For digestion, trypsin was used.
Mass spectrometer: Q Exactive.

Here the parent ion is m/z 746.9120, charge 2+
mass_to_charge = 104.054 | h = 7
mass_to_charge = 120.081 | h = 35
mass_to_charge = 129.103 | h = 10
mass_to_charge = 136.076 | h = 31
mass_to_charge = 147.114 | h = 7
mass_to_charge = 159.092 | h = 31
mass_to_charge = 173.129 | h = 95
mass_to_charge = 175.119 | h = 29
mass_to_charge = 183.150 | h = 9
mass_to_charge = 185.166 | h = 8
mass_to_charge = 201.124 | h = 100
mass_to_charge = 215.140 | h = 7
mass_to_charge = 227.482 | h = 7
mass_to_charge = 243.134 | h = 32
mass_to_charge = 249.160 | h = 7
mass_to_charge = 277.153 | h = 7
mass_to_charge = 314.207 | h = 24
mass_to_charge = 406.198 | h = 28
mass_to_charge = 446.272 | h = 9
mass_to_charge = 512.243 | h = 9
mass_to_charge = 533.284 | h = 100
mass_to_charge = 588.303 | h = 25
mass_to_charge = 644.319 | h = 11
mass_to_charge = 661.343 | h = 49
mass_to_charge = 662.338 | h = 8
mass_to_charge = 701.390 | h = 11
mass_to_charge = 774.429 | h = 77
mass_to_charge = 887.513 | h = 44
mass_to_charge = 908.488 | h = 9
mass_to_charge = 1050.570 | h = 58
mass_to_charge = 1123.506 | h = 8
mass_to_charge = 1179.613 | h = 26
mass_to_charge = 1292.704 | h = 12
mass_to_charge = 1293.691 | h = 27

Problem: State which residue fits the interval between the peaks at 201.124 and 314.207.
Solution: The separation is 113.083, consistent with leucine or isoleucine (L/I) at residue mass 113.084.

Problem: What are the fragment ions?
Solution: 175.12 = y1; 533.28 = y4; 661.34 = y5; 774.43 = y6; 887.51 = y7; 1050.57 = y8; 1179.61 = y9; 1292.70 = y10; 201.12 = b2; 314.21 = b3; 644.32 = y5-NH3; 588.30 = b5-H2O; 701.39 = b6-H2O; 173.13 = a2; 215.14 = LE-CO internal; 243.13 = LE internal; 249.16 = YL-CO internal; 277.15 = YL internal; 406.20 = LEY internal; 120.08 = Imm-F; 136.08 = Imm-Y

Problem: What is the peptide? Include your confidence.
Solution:
1. TVLEYLIQPFNR (0.99)

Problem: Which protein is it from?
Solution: Membrane fusion protein (MFP) family protein (Pden_2412, A1B4Q6), residues 380 to 391.